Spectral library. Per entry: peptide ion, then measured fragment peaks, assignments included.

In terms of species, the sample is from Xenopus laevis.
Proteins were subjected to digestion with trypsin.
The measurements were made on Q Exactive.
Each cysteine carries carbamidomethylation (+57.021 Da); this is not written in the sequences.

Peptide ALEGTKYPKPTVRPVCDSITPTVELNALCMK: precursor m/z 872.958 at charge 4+
246.156	61	?
252.035	19	?
254.160	28	internal RP
278.153	24	y2
280.165	32	?
282.145	20	?
297.120	32	?
299.172	34	internal LNA
315.130	31	?
339.167	11	?
382.210	19	b7^2
389.219	11	internal KYP
410.204	22	?
427.221	40	internal PTVE
428.217	21	internal ELNA
438.184	97	y3
454.230	20	b5-H2O
472.239	20	b5
551.269	54	y4
561.269	24	?
562.265	18	?
579.278	22	?
600.341	12	b6
622.307	52	y5
638.324	25	y11^2
735.391	19	?
736.344	95	y6
745.391	44	y13^2
763.397	74	b7
777.386	17	?
849.432	84	y7
851.430	11	?
890.445	24	?
894.432	17	?
918.413	19	?
919.427	37	?
925.458	24	?
942.453	17	?
956.996	19	b17^2
960.460	10	y8-H2O
978.476	100	y8
991.511	25	b18-H2O^2
1000.521	37	b18^2
1012.481	19	?
1013.489	24	?
1043.061	26	?
1047.511	24	?
1057.072	31	b19^2
1077.541	58	y9
1098.594	39	b20-H2O^2
1099.078	22	b20-NH3^2
1102.468	17	?
1107.578	49	b20^2
1126.568	18	?
1150.598	19	?
1178.606	34	y10
1179.590	20	?
1237.630	22	?
1256.658	19	?
1275.639	79	y11
1277.633	18	?
1407.748	17	?
1433.747	22	?
1451.769	11	?
Posterior probability: 0.99

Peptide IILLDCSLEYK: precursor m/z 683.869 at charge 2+
101.071	8	?
102.055	10	immonium E
104.053	5	?
110.072	10	?
115.087	22	?
120.081	33	?
125.107	4	?
129.066	4	?
129.102	40	y1-H2O
130.086	16	y1-NH3
133.043	5	immonium C(cam)
133.061	4	?
136.076	27	immonium Y
142.123	14	?
143.082	13	?
143.117	6	?
147.113	18	y1
152.107	5	?
155.081	6	?
157.097	4	?
159.092	7	?
160.043	4	?
167.081	5	?
169.134	8	?
171.077	5	?
173.128	7	?
175.119	13	?
178.053	10	?
181.097	4	?
183.076	4	?
183.113	5	?
183.149	4	?
185.092	6	?
187.144	18	?
197.128	19	?
198.125	4	?
199.108	4	?
199.180	100	a2
201.087	5	?
201.123	7	?
203.104	7	?
207.113	4	?
210.025	5	?
215.139	9	?
216.098	4	?
226.118	17	?
227.103	7	?
227.175	50	b2
243.134	4	?
249.159	5	?
260.197	4	?
266.150	4	?
272.123	4	?
278.153	4	?
284.161	6	?
298.139	9	?
310.177	8	y2
340.258	5	b3
411.223	4	?
555.362	9	?
656.410	13	?
826.510	8	?
914.393	6	y7
1208.744	5	?
Posterior probability: 0.99